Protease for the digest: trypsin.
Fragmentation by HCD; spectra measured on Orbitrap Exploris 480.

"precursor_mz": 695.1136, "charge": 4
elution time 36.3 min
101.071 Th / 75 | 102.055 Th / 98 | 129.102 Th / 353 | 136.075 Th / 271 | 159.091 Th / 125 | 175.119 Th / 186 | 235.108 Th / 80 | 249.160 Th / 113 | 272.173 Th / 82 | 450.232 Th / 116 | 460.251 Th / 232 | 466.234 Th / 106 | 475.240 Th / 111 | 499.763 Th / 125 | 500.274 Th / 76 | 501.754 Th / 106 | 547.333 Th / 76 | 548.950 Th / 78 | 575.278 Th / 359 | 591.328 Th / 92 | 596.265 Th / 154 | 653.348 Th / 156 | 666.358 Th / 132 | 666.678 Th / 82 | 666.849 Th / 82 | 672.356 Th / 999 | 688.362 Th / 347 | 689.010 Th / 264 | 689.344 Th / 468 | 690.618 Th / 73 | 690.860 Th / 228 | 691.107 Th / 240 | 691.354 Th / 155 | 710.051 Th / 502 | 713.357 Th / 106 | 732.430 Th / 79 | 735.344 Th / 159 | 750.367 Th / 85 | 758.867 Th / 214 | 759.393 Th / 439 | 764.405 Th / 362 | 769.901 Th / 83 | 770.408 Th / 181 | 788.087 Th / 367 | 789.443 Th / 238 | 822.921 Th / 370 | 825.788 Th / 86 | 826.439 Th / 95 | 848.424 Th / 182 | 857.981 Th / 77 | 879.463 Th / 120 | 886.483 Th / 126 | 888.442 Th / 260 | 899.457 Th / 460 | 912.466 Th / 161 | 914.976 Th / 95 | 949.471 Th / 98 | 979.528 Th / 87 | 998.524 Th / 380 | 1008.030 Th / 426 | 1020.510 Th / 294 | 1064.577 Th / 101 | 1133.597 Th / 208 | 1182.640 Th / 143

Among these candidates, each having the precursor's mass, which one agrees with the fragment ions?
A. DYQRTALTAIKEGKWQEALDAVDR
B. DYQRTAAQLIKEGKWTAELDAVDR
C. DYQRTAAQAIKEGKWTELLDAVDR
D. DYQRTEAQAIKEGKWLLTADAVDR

Final answer: A, DYQRTALTAIKEGKWQEALDAVDR.

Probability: 99%
Marked peaks:
- 759.393: y(7)
- 822.921: y(14)^2
- 575.278: y(5)
- 688.362: y(6)
- 1020.510: b(9)
- 136.075: immonium Y
- 888.442: y(8)
- 691.107: precursor-NH3^4 M+1
- 460.251: y(4)
- 690.860: precursor-NH3^4
- 758.867: y(13)^2
- 1133.597: b(10)
- 175.119: y(1)
- 848.424: b(7)
- 735.344: b(6)
- 691.354: precursor-NH3^4 M+2
- 666.358: y(23)^4
- 159.091: immonium W
- 879.463: y(15)^2
- 475.240: b(8)^2
- 466.234: b(8)-H2O^2
- 501.754: b(9)-H2O^2
- 102.055: immonium E
- 949.471: b(8)
- 914.976: y(16)^2
- 750.367: y(13)-NH3^2
- 548.950: y(14)^3
- 101.071: immonium Q